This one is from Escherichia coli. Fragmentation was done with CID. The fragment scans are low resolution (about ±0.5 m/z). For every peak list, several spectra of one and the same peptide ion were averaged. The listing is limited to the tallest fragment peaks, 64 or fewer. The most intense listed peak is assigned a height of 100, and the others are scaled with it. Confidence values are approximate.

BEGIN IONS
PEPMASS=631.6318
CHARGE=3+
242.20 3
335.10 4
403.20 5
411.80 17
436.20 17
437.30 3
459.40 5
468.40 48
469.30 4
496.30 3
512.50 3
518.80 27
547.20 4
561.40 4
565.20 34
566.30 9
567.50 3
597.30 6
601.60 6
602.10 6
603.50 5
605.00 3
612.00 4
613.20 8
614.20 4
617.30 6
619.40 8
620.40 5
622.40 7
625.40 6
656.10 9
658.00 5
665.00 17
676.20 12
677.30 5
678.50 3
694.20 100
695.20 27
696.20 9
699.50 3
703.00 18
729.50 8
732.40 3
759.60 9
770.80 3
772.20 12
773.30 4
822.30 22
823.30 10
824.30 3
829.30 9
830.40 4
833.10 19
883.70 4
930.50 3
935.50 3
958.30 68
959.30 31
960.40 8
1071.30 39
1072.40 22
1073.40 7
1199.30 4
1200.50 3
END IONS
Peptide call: E(-18.01)LDREFGELKEETC(+57.02)R, almost certain, 99%
PTMs: cyclisation to pyroglutamate on E1 and carbamidomethylation on C14; Chemical formula: C79H125N23O29S; Monoisotopic mass: 1891.8734 Da; Bonds covered: 10 of 14; Source protein: UPF0304 protein YfbU (yfbU, P0A8W8); Position in protein: 46-60; Order not shown by the fragments: E1-D3, E5-F6, C14-R15
Explained peaks:
| m/z | ion |
|---|---|
| 335.10 | y2+ |
| 436.20 | y3+ |
| 565.20 | y4+ |
| 694.20 | y5+ |
| 822.30 | y6+ |
| 411.80 | y6++ |
| 935.50 | y7+ |
| 468.40 | y7++ |
| 561.40 | y9++ |
| 518.80 | y12+++ |
| 496.30 | b4+ |
| 772.20 | b6+ |
| 829.30 | b7+ |
| 958.30 | b8+ |
| 1071.30 | b9+ |
| 665.00 | b11++ |
| 729.50 | b12++ |
| 547.20 | y4-H2O+ |
| 676.20 | y5-H2O+ |
| 770.80 | b13-H2O++ |
| 437.30 | y3+ M+1 |
| 566.30 | y4+ M+1 |
| 677.30 | y5-H2O+ M+1 |
| 695.20 | y5+ M+1 |
| 773.30 | b6+ M+1 |
| 823.30 | y6+ M+1 |
| 830.40 | b7+ M+1 |
| 959.30 | b8+ M+1 |
| 1072.40 | b9+ M+1 |